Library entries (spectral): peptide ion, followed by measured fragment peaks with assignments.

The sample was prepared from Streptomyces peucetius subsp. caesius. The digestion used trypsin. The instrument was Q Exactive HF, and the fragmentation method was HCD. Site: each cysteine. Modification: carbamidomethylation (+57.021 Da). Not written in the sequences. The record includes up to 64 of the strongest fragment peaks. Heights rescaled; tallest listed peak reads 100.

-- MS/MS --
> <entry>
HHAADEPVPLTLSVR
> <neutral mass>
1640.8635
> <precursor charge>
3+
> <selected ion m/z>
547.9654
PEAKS
116.072;6%
120.081;13%
129.103;11%
132.349;6%
136.077;10%
169.133;13%
173.129;6% LS-CO internal
175.119;24% y1
183.149;27% PL-CO internal
201.124;6% LS internal
211.145;10% PL internal
215.140;11% LT internal
224.159;28%
227.103;29% EP internal
258.099;9%
266.617;7% b5²⁺
270.108;7%
275.125;27% b2
301.530;12%
322.135;8% b6-H2O²⁺
328.155;11% b3-H2O
331.140;6% b6²⁺
346.163;7% b3
370.659;13% b7-H2O²⁺
379.665;30% b7²⁺
384.238;6% y7-H2O²⁺
393.248;8% y7²⁺
397.935;6%
446.869;6%
474.299;9% y4
496.226;6%
503.292;7%
532.224;20% b5
575.353;55% y5
634.331;16%
643.263;7% b6-H2O
661.275;30% b6
688.433;20% y6
785.488;100% y7
829.410;7%
857.388;10% b8
895.427;8%
ID confidence: 99%

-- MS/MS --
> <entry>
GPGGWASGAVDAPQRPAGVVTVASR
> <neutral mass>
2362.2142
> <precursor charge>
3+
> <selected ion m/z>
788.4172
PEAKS
173.129;5% VT-CO internal
175.119;14% y1
183.114;6% VT-H2O internal
200.141;10%
201.124;10% VT internal
212.103;20% b3
229.131;14%
240.135;5% VAS-H2O internal
241.131;6% a4
242.150;12%
246.157;6%
255.149;10%
258.146;7% VAS internal
269.125;16% b4
272.176;21%
277.087;7%
296.199;8%
300.171;11%
331.238;5%
357.216;5% y7-H2O²⁺
367.175;5%
370.191;8%
398.186;6% PGGW internal
410.186;6%
427.210;41% a5
437.197;6% b5-H2O
455.205;26% b5
498.246;16% a6
508.237;7% b6-H2O
526.242;15% b6
531.325;18%
551.288;5%
595.265;6% b7-H2O
603.312;10%
613.277;5% b7
646.356;10%
660.352;6%
669.388;10% y13²⁺
704.906;100% y14²⁺
762.415;15% y15²⁺
774.413;9%
790.125;6%
790.417;9%
811.956;11% y16²⁺
831.430;5%
845.453;12%
847.473;11% y17²⁺
875.983;34% y18²⁺
902.457;9%
919.500;73% y19²⁺
949.442;29%
955.019;80% y20²⁺
956.541;26%
960.481;11%
1001.537;7%
1031.513;11%
1032.529;5%
1048.062;15% y21²⁺
1076.565;12% y22²⁺
1105.081;23% y23²⁺
1114.612;8%
1134.561;11%
1146.537;12%
1245.609;9%
ID confidence: 98%

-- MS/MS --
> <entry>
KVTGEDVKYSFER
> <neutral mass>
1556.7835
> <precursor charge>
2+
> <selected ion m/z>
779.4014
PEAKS
110.071;12%
127.086;8%
129.102;100%
130.086;11%
147.113;17%
159.077;12%
171.076;10%
173.092;8%
175.119;50% y1
183.150;14%
185.128;10%
187.108;21%
210.161;8% b2-H2O
215.103;15%
215.139;27%
218.149;12%
228.171;10% b2
240.099;9%
243.135;9%
246.156;12%
289.186;8%
325.187;10%
326.173;10%
377.183;11%
391.210;8%
403.147;8% TGED internal
419.203;15%
437.216;19%
446.247;10%
538.263;11% y4
550.299;18%
578.303;17%
597.333;10%
607.349;18%
630.314;7% b6
665.817;43% y11²⁺
672.862;15%
684.369;10%
701.327;22% y5
715.357;17% y12²⁺
731.394;8%
761.391;12%
770.405;10% parent-H2O²⁺
770.896;17% parent-NH3²⁺
829.432;24% y6
838.450;9%
838.936;9%
854.366;8%
914.419;7%
928.500;27% y7
968.412;8%
972.460;9%
1001.453;11%
1043.510;19% y8
1054.439;7%
1055.444;31%
1102.506;9%
1126.484;10%
1229.580;24% y10
1314.586;8%
1330.627;58% y11
1412.704;8%
1429.699;10% y12
1430.668;7%
ID confidence: 99%